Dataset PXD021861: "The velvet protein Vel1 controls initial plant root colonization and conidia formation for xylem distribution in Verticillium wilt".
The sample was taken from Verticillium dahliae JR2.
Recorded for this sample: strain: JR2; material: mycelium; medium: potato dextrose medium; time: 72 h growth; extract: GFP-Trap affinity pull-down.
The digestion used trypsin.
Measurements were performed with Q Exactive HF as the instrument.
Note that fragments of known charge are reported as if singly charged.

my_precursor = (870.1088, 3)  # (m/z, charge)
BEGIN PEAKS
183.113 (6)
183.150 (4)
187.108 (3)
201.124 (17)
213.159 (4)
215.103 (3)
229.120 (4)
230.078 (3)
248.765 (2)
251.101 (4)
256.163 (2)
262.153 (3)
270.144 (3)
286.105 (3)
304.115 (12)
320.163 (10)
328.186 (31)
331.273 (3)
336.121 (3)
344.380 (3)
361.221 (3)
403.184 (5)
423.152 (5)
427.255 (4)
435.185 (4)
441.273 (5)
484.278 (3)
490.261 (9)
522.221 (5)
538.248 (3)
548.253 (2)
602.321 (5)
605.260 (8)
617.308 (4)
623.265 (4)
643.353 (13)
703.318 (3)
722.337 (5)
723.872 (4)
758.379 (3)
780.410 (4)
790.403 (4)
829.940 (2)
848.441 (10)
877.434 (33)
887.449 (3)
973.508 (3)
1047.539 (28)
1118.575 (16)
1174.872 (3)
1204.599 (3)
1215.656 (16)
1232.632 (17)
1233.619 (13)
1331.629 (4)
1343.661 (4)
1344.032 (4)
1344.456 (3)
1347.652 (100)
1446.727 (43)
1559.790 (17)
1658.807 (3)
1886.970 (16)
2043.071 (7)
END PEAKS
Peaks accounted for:
ion	m/z
y13	1347.652
y14	1446.727
y8	877.434
internal-VLD	328.186
y10	1047.539
y15	1559.790
b2	201.124
y11	1118.575
y18	1886.970
y12	1233.619
internal-TSD	304.115
internal-YGV	320.163
y4	490.261
b6-H2O	605.260
y20	2043.071
b2-H2O	183.113
b7	722.337
internal-SDYG	423.152
b4	403.184
internal-LDVL	441.273
b6	623.265
internal-VLDV	427.255
y7	790.403
internal-VL	213.159
y15 2+	780.410
y14 2+	723.872
internal-LD	229.120
internal-DYGV	435.185
y12 2+	617.308
internal-VS	187.108
internal-DYG	336.121
y9-NH3	973.508
b3-H2O	270.144
internal-DV	215.103
y3	361.221
y23 2+	1204.599
y17 2+	887.449
internal-NN[+0.9840]	230.078
internal-TSD-H2O	286.105
y2	262.153
y16 2+	829.940
First choice: VTSDYGVLDVLVNN[+0.9840]AGISGKDEVSR (prob. 0.80); VTSDYGVLDVLVN[+0.9840]NAGISGKDEVSR (prob. 0.15)
The peaks do not settle the modification site.
From protein: Short chain dehydrogenase (BJF96_g10302, A0AA45AH17) | Species: Verticillium dahliae | Observed mass: 2607.305 Da